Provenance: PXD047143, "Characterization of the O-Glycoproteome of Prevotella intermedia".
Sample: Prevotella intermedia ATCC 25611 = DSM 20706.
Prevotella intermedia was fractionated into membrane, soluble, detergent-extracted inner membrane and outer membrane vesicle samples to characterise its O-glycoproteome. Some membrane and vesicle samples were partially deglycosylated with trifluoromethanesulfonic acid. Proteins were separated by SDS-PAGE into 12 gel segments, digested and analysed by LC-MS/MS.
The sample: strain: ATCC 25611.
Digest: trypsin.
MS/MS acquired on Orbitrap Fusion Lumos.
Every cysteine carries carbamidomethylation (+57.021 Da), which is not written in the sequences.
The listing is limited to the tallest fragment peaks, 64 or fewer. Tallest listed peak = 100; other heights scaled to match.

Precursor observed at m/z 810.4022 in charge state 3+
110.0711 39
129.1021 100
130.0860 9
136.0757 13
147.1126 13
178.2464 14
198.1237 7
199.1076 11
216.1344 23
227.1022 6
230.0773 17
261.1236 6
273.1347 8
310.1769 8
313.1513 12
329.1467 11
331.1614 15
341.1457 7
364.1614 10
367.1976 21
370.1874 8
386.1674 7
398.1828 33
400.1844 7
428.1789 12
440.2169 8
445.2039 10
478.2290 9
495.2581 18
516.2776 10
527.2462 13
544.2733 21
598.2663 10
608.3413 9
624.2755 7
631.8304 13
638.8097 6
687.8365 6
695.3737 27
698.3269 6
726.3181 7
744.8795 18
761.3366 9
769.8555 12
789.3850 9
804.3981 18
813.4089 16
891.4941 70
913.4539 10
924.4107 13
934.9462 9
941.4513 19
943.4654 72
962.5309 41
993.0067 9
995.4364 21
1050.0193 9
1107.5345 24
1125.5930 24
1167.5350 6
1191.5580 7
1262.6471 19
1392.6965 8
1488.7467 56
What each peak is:
110.0711  immonium H
129.1021  y1-H2O+
130.0860  y1-NH3+
136.0757  immonium Y
147.1126  y1+
198.1237  b2-H2O+
199.1076  b2-NH3+
216.1344  b2+
227.1022  int PE
230.0773  int DN
261.1236  int PY
310.1769  y2+
313.1513  b3-H2O+
329.1467  int DNV
331.1614  b3+
364.1614  int HPE
367.1976  y3+
398.1828  int PYH
428.1789  b4-NH3+
445.2039  b4+
478.2290  y4-NH3+
495.2581  y4+
516.2776  a5+
527.2462  b5-NH3+
544.2733  b5+
598.2663  int PEHYA
608.3413  y5+
624.2755  int PYHPE
631.8304  y11++
687.8365  y12-NH3++
695.3737  y6+
744.8795  y13++
761.3366  b13-NH3++
769.8555  b13++
813.4089  y14++
891.4941  y8+
913.4539  a8+
934.9462  y16-NH3++
941.4513  b8+
943.4654  y16++
962.5309  y9+
993.0067  y17++
1050.0193  y18++
1107.5345  y19++
1125.5930  y10+
1167.5350  b10+
1262.6471  y11+
1488.7467  y13+
Best match: SKDNVPYHPEHYAPVSLQGYK
Match confidence: near certain
PTMs: none
Chemical formula: C111H161N29O33
Calculated mass: 2428.1812 Da
Matched intensity: 86%
Cleavages seen: 16 of 20
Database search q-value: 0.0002
Measured neutral mass: 2428.185 Da
Cleavage: one end was not made by the enzyme
Order not fixed by the main ion series: S1-K2, P6-Y7, P9-E10, P14-V15